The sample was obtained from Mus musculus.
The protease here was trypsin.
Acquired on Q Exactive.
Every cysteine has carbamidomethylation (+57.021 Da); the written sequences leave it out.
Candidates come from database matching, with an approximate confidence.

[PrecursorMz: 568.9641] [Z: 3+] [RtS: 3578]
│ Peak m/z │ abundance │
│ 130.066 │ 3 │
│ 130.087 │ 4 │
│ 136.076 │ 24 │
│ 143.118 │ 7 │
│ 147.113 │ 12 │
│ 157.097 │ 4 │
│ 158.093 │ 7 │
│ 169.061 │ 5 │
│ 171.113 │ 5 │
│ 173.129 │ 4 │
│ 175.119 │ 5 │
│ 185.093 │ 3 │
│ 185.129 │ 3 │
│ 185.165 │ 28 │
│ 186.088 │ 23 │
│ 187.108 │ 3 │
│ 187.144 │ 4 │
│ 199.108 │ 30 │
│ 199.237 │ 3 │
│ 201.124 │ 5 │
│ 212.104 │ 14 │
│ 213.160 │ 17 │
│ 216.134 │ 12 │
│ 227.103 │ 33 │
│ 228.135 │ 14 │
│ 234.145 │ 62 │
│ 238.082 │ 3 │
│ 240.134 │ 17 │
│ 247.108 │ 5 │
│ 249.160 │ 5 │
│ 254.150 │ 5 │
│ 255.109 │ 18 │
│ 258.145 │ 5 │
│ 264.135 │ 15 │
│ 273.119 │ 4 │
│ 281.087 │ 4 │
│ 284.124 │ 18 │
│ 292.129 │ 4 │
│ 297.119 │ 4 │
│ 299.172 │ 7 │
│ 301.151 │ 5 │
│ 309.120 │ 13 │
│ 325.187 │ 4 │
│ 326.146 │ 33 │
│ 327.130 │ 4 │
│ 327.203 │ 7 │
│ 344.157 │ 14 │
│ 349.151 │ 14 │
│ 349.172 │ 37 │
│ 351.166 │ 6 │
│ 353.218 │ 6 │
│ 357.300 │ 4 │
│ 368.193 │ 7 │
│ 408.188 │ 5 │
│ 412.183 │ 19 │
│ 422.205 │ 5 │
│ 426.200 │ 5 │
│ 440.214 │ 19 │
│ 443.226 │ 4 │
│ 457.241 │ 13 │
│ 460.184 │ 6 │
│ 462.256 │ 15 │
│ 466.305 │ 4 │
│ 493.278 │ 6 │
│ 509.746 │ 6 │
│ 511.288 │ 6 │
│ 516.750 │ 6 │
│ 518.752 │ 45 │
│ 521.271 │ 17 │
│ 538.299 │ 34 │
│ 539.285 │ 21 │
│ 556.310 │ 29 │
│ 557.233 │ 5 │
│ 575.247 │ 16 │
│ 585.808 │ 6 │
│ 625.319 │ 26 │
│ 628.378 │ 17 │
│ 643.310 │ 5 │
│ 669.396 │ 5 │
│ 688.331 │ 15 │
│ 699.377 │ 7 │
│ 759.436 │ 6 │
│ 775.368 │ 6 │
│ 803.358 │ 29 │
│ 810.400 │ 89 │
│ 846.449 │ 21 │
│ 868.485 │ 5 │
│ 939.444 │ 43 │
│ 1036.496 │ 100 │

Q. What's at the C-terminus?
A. Lysine, symbol K.

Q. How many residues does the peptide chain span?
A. Residue count: 16.

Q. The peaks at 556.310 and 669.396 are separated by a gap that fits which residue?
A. Between the peaks lies a gap of 113.086, matching leucine or isoleucine (L/I), for which the residue mass is 113.084.

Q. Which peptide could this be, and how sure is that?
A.
  VLNASAIPEGQYIDSK, 0.99

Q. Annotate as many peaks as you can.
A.
- y1, 147.113
- y2, 234.145
- y3, 349.172
- y4, 462.256
- y5, 625.319
- y7, 810.400
- y8, 939.444
- y9, 1036.496
- y9^2+, 518.752
- b2, 213.160
- b3, 327.203
- b6, 556.310
- b7, 669.396
- y1-NH3, 130.087
- y2-H2O, 216.134
- y9-H2O^2+, 509.746
- b6-H2O, 538.299
- b6-NH3, 539.285
- a2, 185.165
- internal-NA-CO, 158.093
- internal-AI, 185.129
- internal-NA, 186.088
- internal-PE-CO, 199.108
- internal-PE, 227.103
- internal-LN, 228.135
- internal-NAS-H2O, 255.109
- internal-QY-CO, 264.135
- internal-NAS, 273.119
- internal-PEG, 284.124
- internal-QY, 292.129
- internal-LNA, 299.172
- internal-NASA, 344.157
- internal-GQY, 349.151
- internal-PEGQ, 412.183
- internal-PEGQY, 575.247
- internal-PEGQYI, 688.331
- imm. Y, 136.076

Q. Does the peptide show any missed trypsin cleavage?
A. None were missed.